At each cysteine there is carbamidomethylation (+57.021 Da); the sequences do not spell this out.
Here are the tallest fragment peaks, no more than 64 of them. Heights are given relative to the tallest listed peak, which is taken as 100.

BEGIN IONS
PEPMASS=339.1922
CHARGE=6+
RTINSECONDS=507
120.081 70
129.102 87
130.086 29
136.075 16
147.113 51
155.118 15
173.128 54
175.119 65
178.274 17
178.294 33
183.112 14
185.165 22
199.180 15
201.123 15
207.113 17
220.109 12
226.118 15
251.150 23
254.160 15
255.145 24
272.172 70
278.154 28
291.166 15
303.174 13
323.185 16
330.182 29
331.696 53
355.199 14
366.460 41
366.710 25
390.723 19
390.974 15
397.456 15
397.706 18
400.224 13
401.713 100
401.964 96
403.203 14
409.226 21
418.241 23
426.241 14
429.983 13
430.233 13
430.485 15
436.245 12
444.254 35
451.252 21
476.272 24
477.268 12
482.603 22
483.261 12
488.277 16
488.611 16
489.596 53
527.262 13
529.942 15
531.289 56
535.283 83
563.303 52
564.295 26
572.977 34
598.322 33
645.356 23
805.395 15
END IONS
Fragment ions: y13^3 535.283, y2 272.172, y1 175.119, b9^2 531.289, a2 173.128, y12^3 489.596, y5^2 331.696, y14^3 572.977, y10^2 598.322, y2-NH3 255.145, y5-NH3 645.356, b7^2 418.241, y3 409.226, y11^3 451.252, y5-NH3^2 323.185, y2-H2O 254.160, b2 201.123, b2-H2O 183.112, y6^2 400.224
ID: TVILHDRPEVAHPRHPR
Assignment confidence: 0.99
Chemical formula: C89H144N32O23 | Theoretical neutral mass: 2029.1082 Da | Explained intensity: 37% | Cleavages seen: 12 of 16 | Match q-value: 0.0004 | Source protein: SAFB-like transcription modulator (Sltm, Q8CH25) | Residues: 852-868 | Species: Mus musculus | Stretches of unproven order: T1-V2, P8-E9, V10-A11, P13-R14

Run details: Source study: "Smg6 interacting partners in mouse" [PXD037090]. The biological material was derived from Mus musculus. Experimental condition: material: chromatoid body from testis; genotype: Smg6 germ-cell conditional knockout (Ngn3-Cre); extract: DDX4 immunoprecipitation (chromatoid body isolation). The digesting enzyme was trypsin. How were the spectra acquired? On LTQ Orbitrap Elite, using HCD.